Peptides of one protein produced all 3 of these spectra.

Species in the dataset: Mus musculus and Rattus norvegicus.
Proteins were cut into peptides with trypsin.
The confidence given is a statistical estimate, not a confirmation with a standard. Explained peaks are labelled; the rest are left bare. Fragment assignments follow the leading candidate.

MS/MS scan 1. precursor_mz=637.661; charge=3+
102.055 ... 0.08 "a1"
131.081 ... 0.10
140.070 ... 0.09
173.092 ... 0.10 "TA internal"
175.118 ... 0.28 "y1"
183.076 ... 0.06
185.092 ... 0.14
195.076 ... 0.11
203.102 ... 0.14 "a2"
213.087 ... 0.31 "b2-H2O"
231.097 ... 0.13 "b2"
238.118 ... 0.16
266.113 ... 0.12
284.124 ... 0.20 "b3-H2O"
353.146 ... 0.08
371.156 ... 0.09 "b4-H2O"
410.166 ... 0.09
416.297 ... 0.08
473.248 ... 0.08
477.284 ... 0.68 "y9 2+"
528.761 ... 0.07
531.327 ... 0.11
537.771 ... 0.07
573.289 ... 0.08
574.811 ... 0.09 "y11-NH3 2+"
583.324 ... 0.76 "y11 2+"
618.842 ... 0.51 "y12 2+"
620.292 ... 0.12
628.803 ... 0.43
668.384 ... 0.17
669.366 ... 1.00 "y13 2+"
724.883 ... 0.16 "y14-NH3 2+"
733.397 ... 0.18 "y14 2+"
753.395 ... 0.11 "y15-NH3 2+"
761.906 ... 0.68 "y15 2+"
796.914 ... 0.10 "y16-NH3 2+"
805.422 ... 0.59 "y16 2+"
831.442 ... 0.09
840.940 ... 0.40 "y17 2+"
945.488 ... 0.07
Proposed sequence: ETASGQTAPDVGQAAPVRR, 99%

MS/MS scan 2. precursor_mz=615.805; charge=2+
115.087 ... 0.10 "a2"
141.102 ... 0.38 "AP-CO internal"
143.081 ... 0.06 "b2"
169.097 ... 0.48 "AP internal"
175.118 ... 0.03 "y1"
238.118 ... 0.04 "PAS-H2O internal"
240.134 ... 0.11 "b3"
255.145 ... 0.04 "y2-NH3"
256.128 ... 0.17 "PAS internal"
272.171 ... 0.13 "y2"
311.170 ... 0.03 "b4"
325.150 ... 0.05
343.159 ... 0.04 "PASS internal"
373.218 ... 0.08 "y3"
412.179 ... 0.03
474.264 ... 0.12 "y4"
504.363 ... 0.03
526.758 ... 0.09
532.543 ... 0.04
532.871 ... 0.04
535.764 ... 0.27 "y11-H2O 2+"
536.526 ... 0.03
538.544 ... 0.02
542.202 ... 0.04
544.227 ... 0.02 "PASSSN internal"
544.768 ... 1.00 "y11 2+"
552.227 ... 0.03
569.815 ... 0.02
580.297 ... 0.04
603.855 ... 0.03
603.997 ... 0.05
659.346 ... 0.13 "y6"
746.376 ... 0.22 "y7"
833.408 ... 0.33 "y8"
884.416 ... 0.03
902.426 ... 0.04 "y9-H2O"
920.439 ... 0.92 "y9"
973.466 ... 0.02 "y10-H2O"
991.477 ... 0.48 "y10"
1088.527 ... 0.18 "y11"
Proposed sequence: AAPASSSNATTPR, 99%

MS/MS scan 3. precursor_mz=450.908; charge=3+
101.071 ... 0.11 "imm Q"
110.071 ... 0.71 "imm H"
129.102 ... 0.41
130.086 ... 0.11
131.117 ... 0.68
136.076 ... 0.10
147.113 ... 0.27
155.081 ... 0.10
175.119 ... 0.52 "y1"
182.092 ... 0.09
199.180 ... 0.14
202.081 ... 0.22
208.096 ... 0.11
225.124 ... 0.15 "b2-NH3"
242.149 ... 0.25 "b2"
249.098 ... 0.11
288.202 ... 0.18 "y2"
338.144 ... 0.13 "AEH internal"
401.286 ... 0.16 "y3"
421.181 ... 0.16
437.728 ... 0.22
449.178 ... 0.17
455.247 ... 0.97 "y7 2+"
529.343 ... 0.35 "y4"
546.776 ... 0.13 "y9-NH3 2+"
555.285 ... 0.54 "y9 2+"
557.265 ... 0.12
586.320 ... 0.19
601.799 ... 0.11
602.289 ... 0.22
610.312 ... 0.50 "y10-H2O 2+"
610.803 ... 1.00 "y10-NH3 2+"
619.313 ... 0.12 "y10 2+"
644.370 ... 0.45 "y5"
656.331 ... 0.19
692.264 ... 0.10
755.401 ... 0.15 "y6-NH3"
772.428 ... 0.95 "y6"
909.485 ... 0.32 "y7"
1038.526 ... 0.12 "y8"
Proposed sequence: LQAEHQDQLLR, 99%

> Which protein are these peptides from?
Microtubule-associated tumor suppressor candidate 2 homolog (Mtus2, Q3UHD3, Mus musculus).

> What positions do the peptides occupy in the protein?
ETASGQTAPDVGQAAPVRR (412-430), AAPASSSNATTPR (893-905), LQAEHQDQLLR (1099-1109).

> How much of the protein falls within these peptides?
Covered residues: 43/1353 (3%).